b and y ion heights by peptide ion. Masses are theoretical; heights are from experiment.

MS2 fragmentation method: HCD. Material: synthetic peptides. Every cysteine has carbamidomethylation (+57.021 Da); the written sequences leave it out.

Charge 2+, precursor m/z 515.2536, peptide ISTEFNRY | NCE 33
[182.081,23] y1
[201.123,19] b2
[300.150,3] y4^2
[338.182,3] y2
[415.196,2] y6^2
[452.225,14] y3
[599.294,59] y4
[728.336,37] y5
[829.384,75] y6
[848.426,2] b7
[916.416,100] y7

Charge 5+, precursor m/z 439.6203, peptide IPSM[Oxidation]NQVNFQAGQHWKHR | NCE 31
[175.119,49] y1
[211.144,9] b2
[298.176,8] b3
[312.178,39] y2
[313.680,2] y4^2
[316.835,1] y7^3
[340.514,1] y8^3
[382.209,29] y5^2
[432.223,2] y10^3
[440.273,57] y3
[445.212,10] b4
[474.749,43] y7^2
[510.268,100] y8^2
[559.254,17] b5
[626.352,46] y4
[647.831,16] y10^2
[687.313,25] b6
[704.853,12] y11^2
[763.411,19] y5
[786.381,5] b7
[891.470,1] y6
[900.424,7] b8
[948.491,9] y7
[1019.528,7] y8

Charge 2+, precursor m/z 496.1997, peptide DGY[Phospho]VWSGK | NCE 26
[147.113,12] y1
[173.056,21] b2
[204.134,39] y2
[291.166,100] y3
[416.085,75] b3
[438.686,31] y7^2
[477.246,97] y4
[515.154,24] b4
[576.314,82] y5
[701.233,7] b5
[788.265,2] b6
[819.344,43] y6
[876.365,8] y7